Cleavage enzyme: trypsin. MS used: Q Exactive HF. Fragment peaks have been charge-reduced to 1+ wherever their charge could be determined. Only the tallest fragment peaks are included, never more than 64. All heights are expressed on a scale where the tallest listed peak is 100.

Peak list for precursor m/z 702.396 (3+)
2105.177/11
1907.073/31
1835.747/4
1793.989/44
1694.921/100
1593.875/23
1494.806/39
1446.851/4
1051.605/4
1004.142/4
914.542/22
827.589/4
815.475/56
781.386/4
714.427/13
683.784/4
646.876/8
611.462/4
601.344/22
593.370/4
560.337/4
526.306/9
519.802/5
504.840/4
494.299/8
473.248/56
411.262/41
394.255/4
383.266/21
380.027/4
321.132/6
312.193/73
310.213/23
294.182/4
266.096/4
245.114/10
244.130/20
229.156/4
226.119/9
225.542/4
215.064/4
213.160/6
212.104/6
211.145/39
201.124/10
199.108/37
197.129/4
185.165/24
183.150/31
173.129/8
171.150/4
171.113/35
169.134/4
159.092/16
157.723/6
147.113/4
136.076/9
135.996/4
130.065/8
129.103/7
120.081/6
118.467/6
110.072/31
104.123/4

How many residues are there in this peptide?
Residues: 19.

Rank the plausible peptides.
#1 TPLVTVSDLQHVTLKPNSR (0.99)

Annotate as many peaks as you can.
110.07  H immonium
171.11  a2
173.13  int(VT-CO)
183.15  int(PL-CO)
185.17  int(LV-CO)
199.11  b2
201.12  int(VT)
211.15  int(PL)
212.10  int(PN)
213.16  int(LV)
294.18  b3-H2O
310.21  int(PLV)
312.19  b3
383.27  a4
411.26  b4
473.25  y4
494.30  b5-H2O
526.31  y9++
593.37  b6-H2O
601.34  y5
646.88  y11++
714.43  y6
815.48  y7
914.54  y8
1051.61  y9
1494.81  y13
1593.88  y14
1694.92  y15
1793.99  y16
1907.07  y17
2105.18  p

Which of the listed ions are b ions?
b2, b3 and b4.

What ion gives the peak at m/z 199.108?
m/z 199.108 is due to b2, that is, the first 2 residues (TP), charge 1+.